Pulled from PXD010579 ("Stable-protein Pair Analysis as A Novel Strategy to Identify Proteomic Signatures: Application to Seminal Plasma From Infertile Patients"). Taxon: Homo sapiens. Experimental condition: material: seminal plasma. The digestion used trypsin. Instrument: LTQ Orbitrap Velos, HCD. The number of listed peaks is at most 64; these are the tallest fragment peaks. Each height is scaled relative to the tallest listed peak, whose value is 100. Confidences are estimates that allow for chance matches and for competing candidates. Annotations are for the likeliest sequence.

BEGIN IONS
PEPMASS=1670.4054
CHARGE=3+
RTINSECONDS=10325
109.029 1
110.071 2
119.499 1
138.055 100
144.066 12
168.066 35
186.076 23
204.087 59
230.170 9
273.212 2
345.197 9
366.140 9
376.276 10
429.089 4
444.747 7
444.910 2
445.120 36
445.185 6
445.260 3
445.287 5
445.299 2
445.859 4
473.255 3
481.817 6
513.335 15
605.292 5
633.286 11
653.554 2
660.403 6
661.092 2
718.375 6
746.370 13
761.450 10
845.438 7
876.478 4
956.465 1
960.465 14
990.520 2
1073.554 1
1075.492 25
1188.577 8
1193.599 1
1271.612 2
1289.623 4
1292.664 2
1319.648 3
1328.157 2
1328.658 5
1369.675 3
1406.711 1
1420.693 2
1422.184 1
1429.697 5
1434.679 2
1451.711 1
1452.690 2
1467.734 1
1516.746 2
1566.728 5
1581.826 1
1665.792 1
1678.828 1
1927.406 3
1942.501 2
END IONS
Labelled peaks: y1 +K[+229.1629] = 376.276, y2 +H = 513.335, y3 +F = 660.403, y4 +T = 761.450, y5 +D = 876.478, y6 +N = 990.520, y10 = 1467.734, b1 +[+229.1629]-D = 345.197, b2 +Q = 473.255, b3 +C[+57.0215] = 633.286, b4 +I = 746.370, b5 +V = 845.438, b6 +D = 960.465, b7 +D = 1075.492, b8 +I = 1188.577, b9 +T = 1289.623, b10 +Y = 1452.690, b11 +N = 1566.728, b12 +V = 1665.792, y12-NH3 = 1678.828, b9-H2O = 1271.612, b10-H2O = 1434.679, a2 = 445.260, a3 = 605.292, a4 = 718.375, ox HexNAc fragment = 138.055, ox HexNAc fragment = 144.066, ox HexNAc-2H2O = 168.066, ox HexNAc-H2O = 186.076, ox HexNAc = 204.087, ox HexHexNAc = 366.140, Y0^2+ = 1328.157, Y1^2+ = 1429.697, imm H = 110.071, whole tag = 230.170, Y0^2+ M+1 = 1328.658
Best match: [+229.1629]-DQC[+57.0215]IVDDITYNVNDTFHK[+229.1629] carrying about 2353 Da of N-glycan of unsettled composition, taking the precursor as the M+1 isotope peak
Estimated confidence: 90%
Lower-ranked matches: none